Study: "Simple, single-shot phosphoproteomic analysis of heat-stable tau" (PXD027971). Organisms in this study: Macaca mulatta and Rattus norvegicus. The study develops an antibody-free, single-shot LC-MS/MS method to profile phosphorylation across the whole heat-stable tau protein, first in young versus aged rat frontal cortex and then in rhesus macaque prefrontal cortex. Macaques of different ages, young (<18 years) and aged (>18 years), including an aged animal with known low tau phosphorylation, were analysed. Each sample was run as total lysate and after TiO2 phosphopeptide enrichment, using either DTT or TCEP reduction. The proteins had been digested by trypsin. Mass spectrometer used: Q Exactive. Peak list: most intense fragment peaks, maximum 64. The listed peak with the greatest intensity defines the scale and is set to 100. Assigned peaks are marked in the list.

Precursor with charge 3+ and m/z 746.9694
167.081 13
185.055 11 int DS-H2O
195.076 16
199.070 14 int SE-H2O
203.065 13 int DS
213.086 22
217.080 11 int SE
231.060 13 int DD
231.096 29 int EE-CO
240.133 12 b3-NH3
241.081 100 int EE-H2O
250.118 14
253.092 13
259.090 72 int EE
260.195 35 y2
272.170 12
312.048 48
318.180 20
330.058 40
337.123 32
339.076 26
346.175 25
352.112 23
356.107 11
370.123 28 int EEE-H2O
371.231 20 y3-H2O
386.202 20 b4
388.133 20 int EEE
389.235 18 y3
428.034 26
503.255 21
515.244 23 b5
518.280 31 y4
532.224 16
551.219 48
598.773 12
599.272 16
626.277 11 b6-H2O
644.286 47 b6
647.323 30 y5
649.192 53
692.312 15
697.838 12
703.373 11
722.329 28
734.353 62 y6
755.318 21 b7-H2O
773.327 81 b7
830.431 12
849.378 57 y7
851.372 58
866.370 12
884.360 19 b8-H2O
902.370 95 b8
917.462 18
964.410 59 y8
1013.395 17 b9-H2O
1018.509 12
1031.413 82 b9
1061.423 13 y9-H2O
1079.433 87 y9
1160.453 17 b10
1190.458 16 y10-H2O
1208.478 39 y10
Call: KGAEEEEEEEDDDSEEEIK
Chance of being right: 99%
PTMs: none; Molecular formula: C88H135N21O47; Error: +2.0 ppm; Share of listed intensity explained: 64%; Cleavages seen: 14 of 18; Observed mass: 2237.886 Da; Residues the ladder does not order: K1-E4, I18-K19